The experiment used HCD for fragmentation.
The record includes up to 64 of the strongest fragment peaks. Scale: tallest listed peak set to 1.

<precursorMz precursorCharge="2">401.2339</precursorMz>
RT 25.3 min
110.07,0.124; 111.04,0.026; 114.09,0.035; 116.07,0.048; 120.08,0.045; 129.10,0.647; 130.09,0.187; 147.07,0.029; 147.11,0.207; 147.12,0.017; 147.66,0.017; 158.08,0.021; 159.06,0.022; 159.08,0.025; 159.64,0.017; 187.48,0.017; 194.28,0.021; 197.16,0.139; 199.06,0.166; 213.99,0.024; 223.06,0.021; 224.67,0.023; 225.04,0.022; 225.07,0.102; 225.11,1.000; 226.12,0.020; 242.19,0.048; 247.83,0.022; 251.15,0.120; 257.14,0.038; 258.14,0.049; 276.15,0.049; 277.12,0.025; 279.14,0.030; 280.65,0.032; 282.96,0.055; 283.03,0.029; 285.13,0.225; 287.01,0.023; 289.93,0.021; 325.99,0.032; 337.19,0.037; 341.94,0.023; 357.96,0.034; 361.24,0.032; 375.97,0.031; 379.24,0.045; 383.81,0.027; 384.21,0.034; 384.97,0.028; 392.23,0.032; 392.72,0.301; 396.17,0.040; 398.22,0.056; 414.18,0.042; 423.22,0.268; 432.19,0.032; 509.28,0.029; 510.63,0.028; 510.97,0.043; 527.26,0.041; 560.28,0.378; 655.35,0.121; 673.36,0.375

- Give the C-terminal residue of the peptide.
  K, that is, lysine.

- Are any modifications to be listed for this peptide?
  No, nothing to report.

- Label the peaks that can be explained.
  imm(H) at 110.07; imm(F) at 120.08; y1-18 at 129.10; y1-17 at 130.09; y1 at 147.11; b2 at 242.19; y2-18 at 258.14; y2 at 276.15; y4^2 at 280.65; y5^2 at 337.19; b3-18 at 361.24; b3 at 379.24; precursor-18^2 at 392.23; precursor-17^2 at 392.72; HFE-18 internal at 396.17; LHF internal at 398.22; HFE internal at 414.18; y3 at 423.22; b4-17 at 509.28; LHFE internal at 527.26; y4 at 560.28; b5 at 655.35; y5 at 673.36

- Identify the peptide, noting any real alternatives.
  {"KLHFEK": "98%"}

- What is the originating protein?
  Mitogen-activated protein kinase kinase kinase 12 (MAP3K12, Q12852), residues 391 to 396; the same sequence is also encoded elsewhere (other genes: 1).

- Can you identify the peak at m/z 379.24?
  m/z 379.24 is identified as b3, representing the first 3 residues (KLH), charge 1+.

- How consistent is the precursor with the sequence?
  The calculated m/z equals 401.2345; accordingly, the error equals -1.5 ppm.